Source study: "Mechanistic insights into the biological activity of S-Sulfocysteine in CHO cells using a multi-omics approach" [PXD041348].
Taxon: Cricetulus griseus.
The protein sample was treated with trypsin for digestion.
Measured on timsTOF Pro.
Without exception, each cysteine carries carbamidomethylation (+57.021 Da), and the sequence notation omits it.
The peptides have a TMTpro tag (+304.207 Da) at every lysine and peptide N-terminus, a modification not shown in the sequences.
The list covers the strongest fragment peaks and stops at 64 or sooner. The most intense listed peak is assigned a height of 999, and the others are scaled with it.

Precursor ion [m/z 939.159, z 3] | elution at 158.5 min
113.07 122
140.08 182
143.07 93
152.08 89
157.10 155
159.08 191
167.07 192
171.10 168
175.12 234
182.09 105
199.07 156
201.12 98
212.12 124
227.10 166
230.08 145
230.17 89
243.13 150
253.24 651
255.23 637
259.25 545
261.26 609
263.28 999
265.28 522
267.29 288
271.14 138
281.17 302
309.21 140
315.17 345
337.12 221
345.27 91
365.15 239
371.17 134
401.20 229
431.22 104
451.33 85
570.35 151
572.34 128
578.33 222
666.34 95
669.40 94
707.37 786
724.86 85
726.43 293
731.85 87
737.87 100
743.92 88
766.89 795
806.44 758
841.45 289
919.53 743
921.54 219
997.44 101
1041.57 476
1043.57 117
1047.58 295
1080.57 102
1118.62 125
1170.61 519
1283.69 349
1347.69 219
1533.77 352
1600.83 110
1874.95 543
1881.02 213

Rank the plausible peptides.
CLEVLQANDNALESLDGVANLPR
Estimated probability: 0.99

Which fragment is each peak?
175.12 = y_1 +R | 570.35 = y_5 | 669.40 = y_6 +V | 726.43 = y_7 +G | 841.45 = y_8 +D | 1041.57 = y_10 +SL | 1170.61 = y_11 +E | 1283.69 = y_12 +L | 578.33 = b_2 +CL | 707.37 = b_3 +E | 806.44 = b_4 +V | 919.53 = b_5 +L | 1047.58 = b_6 +Q | 1118.62 = b_7 +A | 1347.69 = b_9 +ND | 401.20 = internal-ALES

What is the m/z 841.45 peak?
The signal at m/z 841.45 corresponds to y_8, namely the last 8 residues (DGVANLPR), charge 1+.

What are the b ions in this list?
b2, b3, b4, b5, b6, b7 and b9.